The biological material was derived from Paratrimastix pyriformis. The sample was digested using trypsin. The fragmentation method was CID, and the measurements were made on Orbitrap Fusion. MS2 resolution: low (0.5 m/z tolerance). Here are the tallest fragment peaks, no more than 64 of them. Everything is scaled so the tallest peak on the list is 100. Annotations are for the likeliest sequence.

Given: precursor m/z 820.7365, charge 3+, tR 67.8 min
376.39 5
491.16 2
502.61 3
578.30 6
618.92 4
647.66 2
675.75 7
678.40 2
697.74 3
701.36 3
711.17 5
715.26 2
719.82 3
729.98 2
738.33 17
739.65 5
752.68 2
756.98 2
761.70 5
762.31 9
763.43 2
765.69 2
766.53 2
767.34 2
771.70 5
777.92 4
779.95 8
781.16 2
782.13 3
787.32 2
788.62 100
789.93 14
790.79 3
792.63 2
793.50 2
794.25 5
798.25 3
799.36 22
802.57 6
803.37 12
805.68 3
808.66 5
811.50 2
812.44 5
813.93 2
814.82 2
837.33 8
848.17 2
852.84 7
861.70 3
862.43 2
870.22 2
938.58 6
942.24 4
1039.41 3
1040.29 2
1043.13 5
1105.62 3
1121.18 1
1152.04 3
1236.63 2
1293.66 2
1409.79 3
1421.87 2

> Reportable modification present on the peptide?
Yes, the following: a TMT 6/10/11-plex tag on the N-terminus, carbamidomethylation on C5, carbamidomethylation on C15 and a TMT 6/10/11-plex tag on K18.

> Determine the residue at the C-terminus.
Lysine, K.

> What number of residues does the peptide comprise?
Peptide length = 18 residues.

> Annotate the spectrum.
376.39 = y1 | 578.30 = y3 | 738.33 = y4 | 837.33 = y5 | 938.58 = y6 | 1039.41 = y7 | 715.26 = b4 | 1105.62 = b7 | 1236.63 = b8 | 618.92 = b8++ | 1293.66 = b9 | 675.75 = b10++ | 762.31 = b12++ | 812.44 = b13++ | 1043.13 = b17++ | 803.37 = b13-H2O++ | 814.82 = precursor-H2O+++ | 1040.29 = y7 M+1

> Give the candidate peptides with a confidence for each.
[+229.1629]-RLESC[+57.0215]ETMGGATTVC[+57.0215]SDK[+229.1629] - 0.99